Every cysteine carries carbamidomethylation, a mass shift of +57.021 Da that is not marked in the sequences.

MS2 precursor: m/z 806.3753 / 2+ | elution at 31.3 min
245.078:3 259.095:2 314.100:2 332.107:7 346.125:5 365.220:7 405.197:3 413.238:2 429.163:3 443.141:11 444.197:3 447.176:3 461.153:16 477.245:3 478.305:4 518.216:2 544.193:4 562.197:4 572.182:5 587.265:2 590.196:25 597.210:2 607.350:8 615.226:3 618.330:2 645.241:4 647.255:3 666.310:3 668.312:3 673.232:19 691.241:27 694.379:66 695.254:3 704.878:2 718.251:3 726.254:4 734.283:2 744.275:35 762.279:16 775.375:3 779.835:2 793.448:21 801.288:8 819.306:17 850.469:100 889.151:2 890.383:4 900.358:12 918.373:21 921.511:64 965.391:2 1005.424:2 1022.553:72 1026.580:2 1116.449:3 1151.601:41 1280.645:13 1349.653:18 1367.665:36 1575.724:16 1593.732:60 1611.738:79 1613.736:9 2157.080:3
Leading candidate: DESEETAGVSQ(deam)LFAK
Match confidence: 99%
Elemental formula: C68H106N16O29; Error: +3.0 ppm; Explained intensity: 83%; Backbone bonds with an ion: 11 of 14; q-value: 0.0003; Precursor neutral mass: 1610.736 Da
Fragment assignments:
245.078 3 b(2)
259.095 2 EE internal
314.100 2 b(3)-H2O
332.107 7 b(3)
346.125 5 ESE internal
365.220 7 y(3)
405.197 3 ?
413.238 2 ?
429.163 3 ?
443.141 11 b(4)-H2O
444.197 3 ?
447.176 3 SEET internal
461.153 16 b(4)
477.245 3 ?
478.305 4 y(4)
518.216 2 ?
544.193 4 ?
562.197 4 a(5)
572.182 5 b(5)-H2O
587.265 2 ?
590.196 25 b(5)
597.210 2 ?
607.350 8 y(5)
615.226 3 ?
618.330 2 ?
645.241 4 ?
647.255 3 ?
666.310 3 ?
668.312 3 ?
673.232 19 b(6)-H2O
691.241 27 b(6)
694.379 66 y(6)
695.254 3 ?
704.878 2 ?
718.251 3 ?
726.254 4 ?
734.283 2 a(7)
744.275 35 b(7)-H2O
762.279 16 b(7)
775.375 3 ?
779.835 2 ?
793.448 21 y(7)
801.288 8 b(8)-H2O
819.306 17 b(8)
850.469 100 y(8)
889.151 2 ?
890.383 4 a(9)
900.358 12 b(9)-H2O
918.373 21 b(9)
921.511 64 y(9)
965.391 2 ?
1005.424 2 ?
1022.553 72 y(10)
1026.580 2 ?
1116.449 3 b(11)-H2O
1151.601 41 y(11)
1280.645 13 y(12)
1349.653 18 y(13)-H2O
1367.665 36 y(13)
1575.724 16 ?
1593.732 60 ?
1611.738 79 prec
1613.736 9 ?
2157.080 3 ?

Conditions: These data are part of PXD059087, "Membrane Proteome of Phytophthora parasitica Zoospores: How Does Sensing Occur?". The sample was prepared from Phytophthora nicotianae. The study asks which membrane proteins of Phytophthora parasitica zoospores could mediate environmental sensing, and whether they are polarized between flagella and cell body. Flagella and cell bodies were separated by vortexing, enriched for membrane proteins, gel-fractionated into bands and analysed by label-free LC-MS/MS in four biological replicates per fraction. The protein sample was treated with trypsin for digestion. Data were collected on timsTOF Pro.